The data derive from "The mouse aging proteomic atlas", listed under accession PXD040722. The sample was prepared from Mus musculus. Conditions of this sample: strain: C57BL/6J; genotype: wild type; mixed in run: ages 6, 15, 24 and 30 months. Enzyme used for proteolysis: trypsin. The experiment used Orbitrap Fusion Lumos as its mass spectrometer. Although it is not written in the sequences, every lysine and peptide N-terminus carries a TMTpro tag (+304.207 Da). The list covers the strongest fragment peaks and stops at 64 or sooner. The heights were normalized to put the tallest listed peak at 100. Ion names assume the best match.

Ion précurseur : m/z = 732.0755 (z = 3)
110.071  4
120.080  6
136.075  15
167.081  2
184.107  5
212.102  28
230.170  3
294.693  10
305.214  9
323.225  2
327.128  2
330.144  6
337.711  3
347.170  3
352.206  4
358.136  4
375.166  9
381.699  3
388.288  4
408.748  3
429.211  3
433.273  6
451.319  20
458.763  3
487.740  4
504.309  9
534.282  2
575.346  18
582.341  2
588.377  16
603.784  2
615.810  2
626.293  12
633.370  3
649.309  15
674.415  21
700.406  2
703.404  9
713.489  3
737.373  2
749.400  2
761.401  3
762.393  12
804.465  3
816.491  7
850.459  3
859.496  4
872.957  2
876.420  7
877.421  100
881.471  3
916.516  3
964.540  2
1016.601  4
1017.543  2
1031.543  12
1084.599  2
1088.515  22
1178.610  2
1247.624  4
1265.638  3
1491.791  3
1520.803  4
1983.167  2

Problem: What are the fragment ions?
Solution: Imm-H (110.071), Imm-F (120.080), y2²⁺ (294.693), intact tag (305.214), y3²⁺ (352.206), int(GQGD) (358.136), y4²⁺ (408.748), b1 (433.273), y1 (451.319), b2 (504.309), b3 (575.346), y7²⁺ (582.341), y2 (588.377), b4 (674.415), y3 (703.404), y4 (816.491), b6 (859.496), y14-NH3²⁺ (872.957), y14²⁺ (881.471), b7 (916.516), y6 (1016.601), b8 (1031.543), b9 (1178.610), b10-H2O (1247.624), b10 (1265.638), y11 (1520.803)

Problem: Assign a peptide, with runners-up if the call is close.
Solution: QAAVGQGDFSLLDHK (firm)

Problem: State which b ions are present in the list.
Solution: b1, b2, b3, b4, b6, b7, b8, b9 and b10.